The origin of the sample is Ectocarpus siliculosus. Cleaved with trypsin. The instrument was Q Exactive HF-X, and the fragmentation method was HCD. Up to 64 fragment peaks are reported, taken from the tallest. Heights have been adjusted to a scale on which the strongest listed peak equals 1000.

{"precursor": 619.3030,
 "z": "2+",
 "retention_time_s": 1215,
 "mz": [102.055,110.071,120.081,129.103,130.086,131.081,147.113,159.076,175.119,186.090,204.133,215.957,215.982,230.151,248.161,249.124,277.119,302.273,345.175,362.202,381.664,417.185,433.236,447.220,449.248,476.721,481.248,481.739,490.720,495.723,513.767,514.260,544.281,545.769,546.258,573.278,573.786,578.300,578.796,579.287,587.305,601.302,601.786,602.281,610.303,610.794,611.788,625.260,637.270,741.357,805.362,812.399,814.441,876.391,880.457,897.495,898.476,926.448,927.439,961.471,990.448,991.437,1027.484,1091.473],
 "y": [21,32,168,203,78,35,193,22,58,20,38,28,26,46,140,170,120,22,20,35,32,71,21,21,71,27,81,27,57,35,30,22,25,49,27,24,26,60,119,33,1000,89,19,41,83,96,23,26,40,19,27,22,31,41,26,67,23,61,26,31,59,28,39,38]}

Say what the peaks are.
147.113 y1+, 248.161 y2+, 362.202 y3+, 433.236 y4+, 814.441 y8+, 961.471 y9+, 481.248 y9++, 545.769 y10++, 277.119 b2+, 637.270 b5+, 805.362 b7+, 876.391 b8+, 990.448 b9+, 495.723 b9++, 1091.473 b10+, 546.258 b10++, 129.103 y1-H2O+, 130.086 y1-NH3+, 230.151 y2-H2O+, 345.175 y3-NH3+, 449.248 y9-CH4SO++, 513.767 y10-CH4SO++, 573.278 b5-CH4SO+, 812.399 b8-CH4SO+, 926.448 b9-CH4SO+, 1027.484 b10-CH4SO+, 249.124 a2+, 587.305 prec-CH4SO++, 610.303 prec-H2O++, 610.794 prec-NH3++, 102.055 imm(E), 120.081 imm(F)

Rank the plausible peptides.
FEM(ox)GRPAANTK (confidence 0.99)

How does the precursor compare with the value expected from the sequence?
The computed m/z is 619.3033; the error is therefore -0.5 ppm.

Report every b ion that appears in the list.
b2, b5, b7, b8, b9 and b10.

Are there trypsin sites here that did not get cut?
There are none.

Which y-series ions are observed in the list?
y1, y2, y3, y4, y8, y9 and y10.